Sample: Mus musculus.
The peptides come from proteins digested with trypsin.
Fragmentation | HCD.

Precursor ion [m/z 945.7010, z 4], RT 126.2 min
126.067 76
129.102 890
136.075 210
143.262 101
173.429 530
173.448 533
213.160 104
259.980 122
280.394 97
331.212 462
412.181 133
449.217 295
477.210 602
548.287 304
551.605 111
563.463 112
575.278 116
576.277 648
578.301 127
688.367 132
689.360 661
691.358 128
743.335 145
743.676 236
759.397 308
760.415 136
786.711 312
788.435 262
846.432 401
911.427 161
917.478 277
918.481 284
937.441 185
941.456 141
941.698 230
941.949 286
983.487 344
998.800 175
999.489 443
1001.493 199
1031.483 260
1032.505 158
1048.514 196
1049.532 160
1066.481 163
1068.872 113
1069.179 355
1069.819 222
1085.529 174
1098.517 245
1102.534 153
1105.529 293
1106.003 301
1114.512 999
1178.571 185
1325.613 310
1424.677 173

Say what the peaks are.
y3	331.212
y5	575.278
y6	688.367
y7	759.397
y8	846.432
y9	983.487
y10	1098.517
y21++	1114.512
y21+++	743.335
y22++	1178.571
y26+++	911.427
b4	477.210
b5	576.277
b6	689.360
b7	788.435
b8	917.478
b9	1048.514
b10	1105.529
b12	1325.613
b13	1424.677
b29+++	1031.483
b30+++	1069.179
y21-NH3++	1106.003
a4	449.217
parent-NH3++++	941.456
internal VL	213.160
internal PGEQ	412.181
Imm-Y	136.075
y21+++ iso1	743.676
b8 iso1	918.481
parent-NH3++++ iso1	941.698
parent-NH3++++ iso2	941.949

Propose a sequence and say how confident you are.
(-17.03)-QLDHVLVEMGYGVKPGEQSSTEQSVDHSALEDVGR, 99%